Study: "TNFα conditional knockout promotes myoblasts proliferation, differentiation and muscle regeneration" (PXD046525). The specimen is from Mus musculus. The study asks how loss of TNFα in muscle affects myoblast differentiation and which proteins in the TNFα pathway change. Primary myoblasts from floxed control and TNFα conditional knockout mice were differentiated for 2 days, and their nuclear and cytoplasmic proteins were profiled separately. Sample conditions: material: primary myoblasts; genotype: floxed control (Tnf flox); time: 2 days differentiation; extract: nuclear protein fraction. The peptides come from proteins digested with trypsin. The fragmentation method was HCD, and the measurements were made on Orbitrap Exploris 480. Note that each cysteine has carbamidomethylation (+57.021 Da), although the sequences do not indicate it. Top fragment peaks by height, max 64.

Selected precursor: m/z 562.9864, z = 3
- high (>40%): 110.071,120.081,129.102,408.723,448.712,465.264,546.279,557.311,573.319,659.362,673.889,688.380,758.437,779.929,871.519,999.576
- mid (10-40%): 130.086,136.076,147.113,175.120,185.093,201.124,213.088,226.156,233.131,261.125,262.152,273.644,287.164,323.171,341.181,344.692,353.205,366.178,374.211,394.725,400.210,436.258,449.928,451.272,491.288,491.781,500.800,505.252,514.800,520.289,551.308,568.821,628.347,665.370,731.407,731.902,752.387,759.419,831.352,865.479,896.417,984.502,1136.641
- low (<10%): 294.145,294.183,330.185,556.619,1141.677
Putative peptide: KPDPLHQLVLHFSR
ID confidence: 99%
Theoretical neutral mass: 1685.9366 Da
Explained intensity: 68%
Backbone bonds with an ion: 11 of 13
From protein: Ryanodine receptor 1 (Ryr1, E9PZQ0)
Precursor neutral mass: 1685.937 Da
Order not fixed by the main ion series: P4-L5, H11-F12
Assignments: 110.071 (immonium H), 120.081 (immonium F), 175.120 (y1), 185.093 (int PD-28), 213.088 (int PD), 226.156 (b2), 262.152 (y2), 273.644 (y4^2+), 323.171 (b3-18), 330.185 (y5^2+), 341.181 (b3), 344.692 (b6^2+), 400.210 (b7-17^2+), 408.723 (b7^2+), 436.258 (y7^2+), 465.264 (b8^2+), 491.288 (y8-18^2+), 491.781 (y8-17^2+), 514.800 (b9^2+), 520.289 (y13^3+), 546.279 (y4), 557.311 (precursor-17^3+), 568.821 (y9^2+), 659.362 (y5), 665.370 (y11-17^2+), 673.889 (y11^2+), 688.380 (b6), 731.407 (y12^2+), 731.902 (y12^2+ iso1), 758.437 (y6), 779.929 (y13^2+), 871.519 (y7), 999.576 (y8), 1136.641 (y9), 1141.677 (b10)